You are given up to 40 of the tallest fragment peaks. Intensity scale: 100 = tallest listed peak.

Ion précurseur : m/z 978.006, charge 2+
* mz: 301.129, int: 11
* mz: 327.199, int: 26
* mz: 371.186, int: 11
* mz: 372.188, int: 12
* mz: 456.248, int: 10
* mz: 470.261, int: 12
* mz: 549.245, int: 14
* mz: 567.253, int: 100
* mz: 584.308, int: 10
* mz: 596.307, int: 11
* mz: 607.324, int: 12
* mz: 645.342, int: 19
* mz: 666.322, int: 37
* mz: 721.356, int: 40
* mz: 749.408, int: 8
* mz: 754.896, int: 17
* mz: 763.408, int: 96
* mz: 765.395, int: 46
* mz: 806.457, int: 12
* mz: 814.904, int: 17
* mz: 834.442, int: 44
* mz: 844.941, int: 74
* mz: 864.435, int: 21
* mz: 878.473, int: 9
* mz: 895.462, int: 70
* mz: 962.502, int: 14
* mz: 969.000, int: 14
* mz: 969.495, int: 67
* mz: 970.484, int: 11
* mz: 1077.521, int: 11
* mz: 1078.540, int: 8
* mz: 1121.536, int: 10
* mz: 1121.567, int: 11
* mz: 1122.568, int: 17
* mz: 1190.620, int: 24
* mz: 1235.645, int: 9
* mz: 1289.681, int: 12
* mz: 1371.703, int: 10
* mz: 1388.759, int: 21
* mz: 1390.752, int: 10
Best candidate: NLVEQHIQDIVVHYTF
Confidence: 99%
Theoretical neutral mass: 1953.9949 Da | Explained intensity: 87% | Protein: Dolichyl-diphosphooligosaccharide--protein glycosyltransferase subunit 1 (RPN1, P04843) | Protein's organism: Homo sapiens | Peptide ends: one end was not made by the enzyme | Order not shown by the fragments: N1-L2
Assignments: 567.253 y4+, 666.322 y5+, 765.395 y6+, 878.473 y7+, 1121.567 y9+, 1371.703 y11+, 814.904 y13++, 864.435 y14++, 327.199 b3+, 456.248 b4+, 584.308 b5+, 721.356 b6+, 834.442 b7+, 962.502 b8+, 1077.521 b9+, 1190.620 b10+, 1289.681 b11+, 645.342 b11++, 1388.759 b12+, 763.408 b13++, 844.941 b14++, 895.462 b15++, 549.245 y4-H2O+, 754.896 b13-NH3++, 969.000 precursor-H2O++, 969.495 precursor-NH3++, 301.129 internal-HY, 470.261 internal-LVEQ

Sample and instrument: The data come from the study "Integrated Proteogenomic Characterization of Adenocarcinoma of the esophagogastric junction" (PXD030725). Organism: Homo sapiens. Proteins were digested with trypsin. Acquisition instrument: autoflex.